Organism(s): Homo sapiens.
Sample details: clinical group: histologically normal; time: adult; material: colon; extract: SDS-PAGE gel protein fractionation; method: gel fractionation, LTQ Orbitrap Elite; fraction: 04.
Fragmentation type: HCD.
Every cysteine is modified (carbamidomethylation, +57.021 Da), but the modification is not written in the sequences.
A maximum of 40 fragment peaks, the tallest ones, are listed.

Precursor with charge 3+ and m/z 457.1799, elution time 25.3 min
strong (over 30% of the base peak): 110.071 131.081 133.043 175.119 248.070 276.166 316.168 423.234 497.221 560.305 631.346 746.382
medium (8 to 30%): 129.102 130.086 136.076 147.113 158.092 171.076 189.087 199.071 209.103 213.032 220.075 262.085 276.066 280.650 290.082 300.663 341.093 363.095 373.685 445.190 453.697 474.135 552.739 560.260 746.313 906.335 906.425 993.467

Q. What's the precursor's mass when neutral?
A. 1368.518 Da, from (m/z − 1.00728) × 3.

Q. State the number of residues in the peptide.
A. 11 residues in total.

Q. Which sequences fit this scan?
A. SCESCDAHFTR, almost certain

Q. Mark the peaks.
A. y3 (423.234); y1 (175.119); b2 (248.070); y2 (276.166); imm C(cam) (133.043); y5(2+) (316.168); imm H (110.071); y4(2+) (280.650); y7(2+) (453.697); a2 (220.075); int CE-28 (262.085); int SCD (363.095); int CD (276.066); y6(2+) (373.685); int CE (290.082); int AH (209.103); y1-17 (158.092)

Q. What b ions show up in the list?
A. b2.

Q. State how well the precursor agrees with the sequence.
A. Calculated m/z 457.1802 implies an error of -0.6 ppm.

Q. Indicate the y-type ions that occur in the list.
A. y1, y2, y3, y4, y5, y6 and y7.